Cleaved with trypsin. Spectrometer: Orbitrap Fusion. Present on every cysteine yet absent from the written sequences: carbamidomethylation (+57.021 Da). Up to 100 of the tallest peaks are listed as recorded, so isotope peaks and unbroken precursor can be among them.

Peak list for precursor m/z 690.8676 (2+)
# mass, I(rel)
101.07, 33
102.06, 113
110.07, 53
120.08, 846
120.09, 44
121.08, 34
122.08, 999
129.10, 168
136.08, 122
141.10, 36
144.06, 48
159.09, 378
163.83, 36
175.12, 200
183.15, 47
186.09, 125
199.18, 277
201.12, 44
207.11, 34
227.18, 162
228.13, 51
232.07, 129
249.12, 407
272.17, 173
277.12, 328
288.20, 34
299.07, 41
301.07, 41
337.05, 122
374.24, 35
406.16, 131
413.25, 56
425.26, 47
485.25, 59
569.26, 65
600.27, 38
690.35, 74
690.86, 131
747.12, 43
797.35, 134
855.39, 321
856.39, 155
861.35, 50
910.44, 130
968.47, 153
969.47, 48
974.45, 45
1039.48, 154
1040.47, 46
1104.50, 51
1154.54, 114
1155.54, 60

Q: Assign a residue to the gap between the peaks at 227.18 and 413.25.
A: With a residue mass of 186.08, tryptophan (W) matches the gap of 186.07.

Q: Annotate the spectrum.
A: {"175.12": "y1", "288.20": "y2", "425.26": "y3", "855.39": "y7", "968.47": "y8", "1154.54": "y9", "227.18": "b2", "413.25": "b3", "569.26": "y9-NH3++", "199.18": "a2", "102.06": "imm. E", "110.07": "imm. H", "159.09": "imm. W", "856.39": "y7 iso1", "969.47": "y8 iso1", "1155.54": "y9 iso1"}

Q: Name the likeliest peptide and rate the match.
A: IIWIGEEDHLR
Posterior probability: 99%
Alternatives: none in contention

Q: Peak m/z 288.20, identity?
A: m/z 288.20, ion y2, the last 2 residues (LR), charge 1+.

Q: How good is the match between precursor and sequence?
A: +0.6 ppm, based on a calculated m/z of 690.8672.